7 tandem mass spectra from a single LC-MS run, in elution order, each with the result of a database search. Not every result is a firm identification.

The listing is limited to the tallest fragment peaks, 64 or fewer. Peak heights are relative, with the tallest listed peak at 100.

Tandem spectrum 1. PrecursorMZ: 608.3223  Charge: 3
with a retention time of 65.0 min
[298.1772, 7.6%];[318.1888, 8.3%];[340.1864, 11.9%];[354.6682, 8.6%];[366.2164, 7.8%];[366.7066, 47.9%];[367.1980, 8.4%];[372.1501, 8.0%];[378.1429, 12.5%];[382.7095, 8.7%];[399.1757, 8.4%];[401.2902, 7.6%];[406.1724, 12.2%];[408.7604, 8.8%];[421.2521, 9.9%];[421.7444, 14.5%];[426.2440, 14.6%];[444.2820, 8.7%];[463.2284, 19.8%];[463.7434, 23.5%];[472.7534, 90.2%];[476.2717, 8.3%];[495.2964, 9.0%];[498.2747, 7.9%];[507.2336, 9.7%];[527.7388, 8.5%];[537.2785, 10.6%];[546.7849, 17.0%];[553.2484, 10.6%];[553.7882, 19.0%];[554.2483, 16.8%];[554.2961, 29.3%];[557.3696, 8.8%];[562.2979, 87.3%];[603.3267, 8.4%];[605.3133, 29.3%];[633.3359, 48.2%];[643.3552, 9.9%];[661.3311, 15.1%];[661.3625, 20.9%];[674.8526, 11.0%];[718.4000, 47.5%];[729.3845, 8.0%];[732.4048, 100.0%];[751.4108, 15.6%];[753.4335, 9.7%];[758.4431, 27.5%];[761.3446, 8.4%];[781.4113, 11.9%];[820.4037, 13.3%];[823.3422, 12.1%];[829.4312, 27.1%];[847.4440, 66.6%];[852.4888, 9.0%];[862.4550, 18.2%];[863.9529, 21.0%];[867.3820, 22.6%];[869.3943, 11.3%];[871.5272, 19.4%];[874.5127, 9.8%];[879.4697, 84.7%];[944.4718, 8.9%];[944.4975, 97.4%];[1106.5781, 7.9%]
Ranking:
* VLT[Dehydrated]EHVAFPELEISEK, probability 55%
* VLTE[Dehydrated]HVAFPELEISEK, probability 30%
* anything else, probability 15%
The peaks do not settle the modification site.
Precursor neutral mass: 1821.945 Da
Fragment matches (top candidate): 732.4048 = b_7 | 944.4975 = y_8 | 472.7534 = y_8++ | 562.2979 = b_5 | 879.4697 = b_8 | 847.4440 = y_7 | 366.7066 = b_7++ | 718.4000 = y_6 | 605.3133 = y_5 | 829.4312 = y_7-H2O | 463.7434 = y_8-H2O++ | 661.3625 = b_6 | 463.2284 = LT[Dehydrated]EH internal | 862.4550 = y_15++ | 340.1864 = PEL internal | 537.2785 = y_9-H2O++ | 643.3552 = b_6-H2O | 476.2717 = y_4

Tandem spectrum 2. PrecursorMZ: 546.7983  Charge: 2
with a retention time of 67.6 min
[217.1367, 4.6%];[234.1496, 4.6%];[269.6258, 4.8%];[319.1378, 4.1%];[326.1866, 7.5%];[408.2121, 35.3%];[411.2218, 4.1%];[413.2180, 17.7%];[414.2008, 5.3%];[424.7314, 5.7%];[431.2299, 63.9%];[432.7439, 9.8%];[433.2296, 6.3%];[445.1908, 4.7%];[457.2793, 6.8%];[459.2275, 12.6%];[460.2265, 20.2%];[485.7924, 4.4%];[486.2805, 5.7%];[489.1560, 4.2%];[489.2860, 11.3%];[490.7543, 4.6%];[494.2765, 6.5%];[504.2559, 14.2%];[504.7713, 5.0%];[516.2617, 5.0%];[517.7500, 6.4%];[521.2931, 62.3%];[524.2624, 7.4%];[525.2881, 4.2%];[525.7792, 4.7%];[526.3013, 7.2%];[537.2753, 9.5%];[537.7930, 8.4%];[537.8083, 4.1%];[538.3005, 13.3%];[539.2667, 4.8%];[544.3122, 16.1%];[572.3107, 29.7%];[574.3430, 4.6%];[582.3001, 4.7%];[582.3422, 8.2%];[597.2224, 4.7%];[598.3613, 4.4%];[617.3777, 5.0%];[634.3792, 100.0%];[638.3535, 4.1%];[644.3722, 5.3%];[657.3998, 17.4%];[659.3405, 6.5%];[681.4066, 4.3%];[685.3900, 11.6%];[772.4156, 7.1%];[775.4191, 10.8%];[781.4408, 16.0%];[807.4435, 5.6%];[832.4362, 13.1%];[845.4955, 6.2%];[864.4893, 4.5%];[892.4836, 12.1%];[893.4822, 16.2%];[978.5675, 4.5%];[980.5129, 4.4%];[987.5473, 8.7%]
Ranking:
* DLT[Dehydrated]FLISSSK, probability 85%
* anything else, probability 15%
PTMs: dehydration on T3 | Share of listed intensity explained: 55% | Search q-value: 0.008 | Precursor neutral mass: 1091.582 Da
Fragment matches: 634.3792 = y_6 | 431.2299 = a_4 | 521.2931 = y_5 | 408.2121 = y_4 | 572.3107 = b_5 | 657.3998 = a_6 | 544.3122 = a_5 | 781.4408 = y_7 | 459.2275 = b_4 | 685.3900 = b_6 | 489.2860 = y_9++ | 432.7439 = y_8++ | 537.7930 = parent-H2O++ | 772.4156 = b_7 | 457.2793 = LT[Dehydrated]FL internal | 864.4893 = y_8

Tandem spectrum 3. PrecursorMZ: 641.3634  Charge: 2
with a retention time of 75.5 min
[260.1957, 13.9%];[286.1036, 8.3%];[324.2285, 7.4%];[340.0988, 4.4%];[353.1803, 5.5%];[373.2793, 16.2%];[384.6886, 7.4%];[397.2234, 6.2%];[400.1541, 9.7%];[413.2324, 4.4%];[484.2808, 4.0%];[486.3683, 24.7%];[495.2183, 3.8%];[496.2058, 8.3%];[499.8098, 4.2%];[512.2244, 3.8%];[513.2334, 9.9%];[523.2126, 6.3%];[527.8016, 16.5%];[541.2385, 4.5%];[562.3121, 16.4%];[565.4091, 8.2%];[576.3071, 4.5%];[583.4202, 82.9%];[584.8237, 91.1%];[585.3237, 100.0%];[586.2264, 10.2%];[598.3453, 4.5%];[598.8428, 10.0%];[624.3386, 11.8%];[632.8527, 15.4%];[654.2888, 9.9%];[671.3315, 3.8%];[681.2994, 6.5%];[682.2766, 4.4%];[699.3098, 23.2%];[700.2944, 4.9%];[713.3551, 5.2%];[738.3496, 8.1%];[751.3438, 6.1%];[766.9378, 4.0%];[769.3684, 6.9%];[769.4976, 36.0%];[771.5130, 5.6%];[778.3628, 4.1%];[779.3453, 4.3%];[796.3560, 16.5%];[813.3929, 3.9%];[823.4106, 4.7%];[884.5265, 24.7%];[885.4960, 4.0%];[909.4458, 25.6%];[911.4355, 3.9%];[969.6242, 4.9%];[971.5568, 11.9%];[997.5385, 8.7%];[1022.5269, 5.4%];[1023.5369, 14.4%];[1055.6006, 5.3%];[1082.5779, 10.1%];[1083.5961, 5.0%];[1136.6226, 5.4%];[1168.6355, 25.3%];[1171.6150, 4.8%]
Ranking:
* LNT[Dehydrated]SDWPLLLK, probability 85%
* anything else, probability 15%
PTMs: dehydration on T3 | Share of listed intensity explained: 71% | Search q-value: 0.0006 | Precursor neutral mass: 1280.712 Da
Fragment matches: 585.3237 = y_10++ isotope | 584.8237 = y_10++ | 583.4202 = y_5 | 769.4976 = y_6 | 909.4458 = b_8 | 1168.6355 = y_10 | 486.3683 = y_4 | 884.5265 = y_7 | 699.3098 = b_6 | 796.3560 = b_7 | 527.8016 = y_9++ | 373.2793 = y_3 | 632.8527 = parent-NH3++ | 260.1957 = y_2 | 971.5568 = y_8 | 513.2334 = b_5 | 496.2058 = b_5-NH3 | 286.1036 = T[Dehydrated]SD internal | 324.2285 = PLL internal | 681.2994 = b_6-H2O | 397.2234 = WPL internal | 1022.5269 = b_9 | 576.3071 = y_10-NH3++ | 682.2766 = b_6-NH3 | 779.3453 = b_7-NH3 | 778.3628 = b_7-H2O | 495.2183 = b_5-H2O

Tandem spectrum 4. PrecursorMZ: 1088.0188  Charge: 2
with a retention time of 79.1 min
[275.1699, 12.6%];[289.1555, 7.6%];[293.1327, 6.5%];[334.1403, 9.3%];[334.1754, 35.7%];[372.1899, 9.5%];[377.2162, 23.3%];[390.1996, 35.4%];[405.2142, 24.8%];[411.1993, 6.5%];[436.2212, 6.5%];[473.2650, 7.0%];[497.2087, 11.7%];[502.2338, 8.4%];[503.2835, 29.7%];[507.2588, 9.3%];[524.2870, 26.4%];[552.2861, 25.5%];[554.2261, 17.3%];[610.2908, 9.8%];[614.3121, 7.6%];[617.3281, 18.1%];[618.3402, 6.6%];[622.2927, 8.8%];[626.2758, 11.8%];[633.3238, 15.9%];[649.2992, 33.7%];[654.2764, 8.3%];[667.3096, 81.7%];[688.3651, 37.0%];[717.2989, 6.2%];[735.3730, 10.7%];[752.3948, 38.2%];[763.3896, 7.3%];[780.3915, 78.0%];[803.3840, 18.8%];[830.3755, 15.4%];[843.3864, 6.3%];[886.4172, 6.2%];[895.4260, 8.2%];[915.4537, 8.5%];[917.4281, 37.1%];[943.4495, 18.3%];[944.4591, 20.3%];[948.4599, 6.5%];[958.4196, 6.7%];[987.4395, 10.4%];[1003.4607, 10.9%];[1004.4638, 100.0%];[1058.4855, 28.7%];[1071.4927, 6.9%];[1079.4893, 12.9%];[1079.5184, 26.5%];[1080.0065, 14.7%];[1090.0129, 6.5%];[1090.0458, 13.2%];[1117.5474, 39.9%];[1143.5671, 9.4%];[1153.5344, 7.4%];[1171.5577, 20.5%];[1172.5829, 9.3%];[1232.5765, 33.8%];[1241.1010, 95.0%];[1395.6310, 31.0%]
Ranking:
* LGLAFEM[Oxidation]YDISNDGQIDQK picked at isotope +2, probability 99%
PTMs: oxidation on M7 | Share of listed intensity explained: 30% | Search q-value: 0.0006 | Precursor neutral mass: 2174.023 Da (M+2 peak)
Fragment matches: 1004.4638 = y_9 | 1117.5474 = y_10 | 917.4281 = y_8 | 688.3651 = y_6 | 390.1996 = y_3 | 1232.5765 = y_11 | 1395.6310 = y_12 | 503.2835 = y_4 | 803.3840 = y_7 | 275.1699 = y_2 | 987.4395 = y_9-NH3 | 372.1899 = y_3-H2O | 614.3121 = y_5-NH3

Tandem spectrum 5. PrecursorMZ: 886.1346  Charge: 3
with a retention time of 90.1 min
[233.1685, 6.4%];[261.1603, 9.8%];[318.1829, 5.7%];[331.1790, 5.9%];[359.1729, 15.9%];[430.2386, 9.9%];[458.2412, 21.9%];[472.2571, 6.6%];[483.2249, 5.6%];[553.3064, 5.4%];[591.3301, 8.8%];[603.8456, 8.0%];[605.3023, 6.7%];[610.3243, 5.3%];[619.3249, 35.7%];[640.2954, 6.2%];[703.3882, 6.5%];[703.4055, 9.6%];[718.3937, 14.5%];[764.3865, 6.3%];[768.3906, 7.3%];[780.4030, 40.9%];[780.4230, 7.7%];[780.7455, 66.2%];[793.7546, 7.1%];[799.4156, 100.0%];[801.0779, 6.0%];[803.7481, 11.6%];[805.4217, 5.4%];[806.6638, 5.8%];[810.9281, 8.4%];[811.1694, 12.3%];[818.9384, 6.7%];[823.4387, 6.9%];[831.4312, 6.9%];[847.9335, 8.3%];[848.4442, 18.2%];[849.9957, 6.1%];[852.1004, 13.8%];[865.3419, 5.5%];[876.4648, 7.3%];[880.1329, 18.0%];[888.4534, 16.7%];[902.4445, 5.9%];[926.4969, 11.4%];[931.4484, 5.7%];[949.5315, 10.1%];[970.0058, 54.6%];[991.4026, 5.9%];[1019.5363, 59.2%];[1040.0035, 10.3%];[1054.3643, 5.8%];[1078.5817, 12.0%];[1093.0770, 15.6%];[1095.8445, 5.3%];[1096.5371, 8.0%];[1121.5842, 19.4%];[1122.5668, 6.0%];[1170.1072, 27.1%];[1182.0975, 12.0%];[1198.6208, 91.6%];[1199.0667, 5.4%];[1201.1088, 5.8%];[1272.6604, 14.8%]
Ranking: no peptide assigned
Precursor neutral mass: 2655.382 Da

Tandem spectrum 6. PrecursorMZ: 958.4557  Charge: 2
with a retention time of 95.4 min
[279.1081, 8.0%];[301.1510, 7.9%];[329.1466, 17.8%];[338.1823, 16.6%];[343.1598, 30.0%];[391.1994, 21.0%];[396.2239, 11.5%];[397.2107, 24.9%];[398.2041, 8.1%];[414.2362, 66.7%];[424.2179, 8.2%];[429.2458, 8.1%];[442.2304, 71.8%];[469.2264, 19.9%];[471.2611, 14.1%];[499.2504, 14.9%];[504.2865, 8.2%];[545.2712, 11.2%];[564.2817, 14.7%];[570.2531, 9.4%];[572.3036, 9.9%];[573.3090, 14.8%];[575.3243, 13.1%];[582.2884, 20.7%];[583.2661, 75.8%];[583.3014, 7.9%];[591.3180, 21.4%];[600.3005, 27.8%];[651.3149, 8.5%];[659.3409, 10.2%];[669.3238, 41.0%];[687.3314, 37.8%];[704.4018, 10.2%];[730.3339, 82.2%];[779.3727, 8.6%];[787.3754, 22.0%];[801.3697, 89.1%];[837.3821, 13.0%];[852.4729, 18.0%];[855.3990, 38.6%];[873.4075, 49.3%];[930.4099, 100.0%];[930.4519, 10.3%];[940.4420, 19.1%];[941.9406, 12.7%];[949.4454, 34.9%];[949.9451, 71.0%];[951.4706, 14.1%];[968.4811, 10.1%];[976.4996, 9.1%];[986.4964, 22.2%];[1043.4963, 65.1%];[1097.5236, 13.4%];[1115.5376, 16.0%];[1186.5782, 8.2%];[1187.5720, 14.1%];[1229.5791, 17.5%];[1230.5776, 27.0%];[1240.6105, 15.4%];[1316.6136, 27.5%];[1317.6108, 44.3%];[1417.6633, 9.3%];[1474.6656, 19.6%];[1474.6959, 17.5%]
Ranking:
* GLGDVGTSWLEAFNMYR, probability 99%
PTMs: none | Share of listed intensity explained: 75% | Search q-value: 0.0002 | Precursor neutral mass: 1914.897 Da | Specificity: one end was not made by the enzyme
Fragment matches: 930.4099 = y_7 | 801.3697 = y_6 | 730.3339 = y_5 | 583.2661 = y_4 | 442.2304 = b_5 | 949.9451 = parent-NH3++ | 414.2362 = a_5 | 1043.4963 = y_8 | 873.4075 = b_9 | 1317.6108 = y_10 isotope | 669.3238 = b_8-H2O | 855.3990 = b_9-H2O | 687.3314 = b_8 | 949.4454 = parent-H2O++ | 343.1598 = b_4 | 600.3005 = b_7 | 1316.6136 = y_10 | 986.4964 = b_10 | 787.3754 = y_13++ | 582.2884 = b_7-H2O | 469.2264 = y_3 | 1474.6656 = y_12 | 329.1466 = GDVG internal | 1229.5791 = y_9 | 338.1823 = y_2 | 1115.5376 = b_11 | 499.2504 = b_6 | 1097.5236 = b_11-H2O | 659.3409 = a_8 | 968.4811 = b_10-H2O | 572.3036 = a_7 | 1417.6633 = y_11 | 424.2179 = b_5-H2O | 1186.5782 = b_12

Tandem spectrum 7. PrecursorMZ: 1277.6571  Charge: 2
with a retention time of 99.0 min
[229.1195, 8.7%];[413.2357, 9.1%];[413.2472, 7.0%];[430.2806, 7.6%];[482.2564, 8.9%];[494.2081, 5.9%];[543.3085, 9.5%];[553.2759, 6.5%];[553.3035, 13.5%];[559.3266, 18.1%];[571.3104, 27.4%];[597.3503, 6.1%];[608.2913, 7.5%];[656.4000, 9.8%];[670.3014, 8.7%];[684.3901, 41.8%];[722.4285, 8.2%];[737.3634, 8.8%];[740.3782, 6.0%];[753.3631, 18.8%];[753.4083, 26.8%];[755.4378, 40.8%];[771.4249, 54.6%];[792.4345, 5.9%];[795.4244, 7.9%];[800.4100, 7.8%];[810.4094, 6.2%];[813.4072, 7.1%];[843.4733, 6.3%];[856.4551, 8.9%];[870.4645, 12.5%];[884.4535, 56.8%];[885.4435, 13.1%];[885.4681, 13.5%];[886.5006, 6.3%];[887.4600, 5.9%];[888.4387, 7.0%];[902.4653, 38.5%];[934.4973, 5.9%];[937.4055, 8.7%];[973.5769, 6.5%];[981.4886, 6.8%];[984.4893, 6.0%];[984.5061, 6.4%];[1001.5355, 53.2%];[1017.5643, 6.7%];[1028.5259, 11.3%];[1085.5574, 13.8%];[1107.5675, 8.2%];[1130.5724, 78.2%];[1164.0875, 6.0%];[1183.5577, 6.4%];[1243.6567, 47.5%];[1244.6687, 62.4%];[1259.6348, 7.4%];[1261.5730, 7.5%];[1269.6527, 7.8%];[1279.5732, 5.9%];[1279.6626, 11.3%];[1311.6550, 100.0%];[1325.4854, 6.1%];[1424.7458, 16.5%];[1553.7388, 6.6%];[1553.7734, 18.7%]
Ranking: unassigned
Precursor neutral mass: 2553.300 Da

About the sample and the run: The sample analysed here came from Adineta vaga. Protein cleavage by trypsin. The spectra were recorded on timsTOF Pro.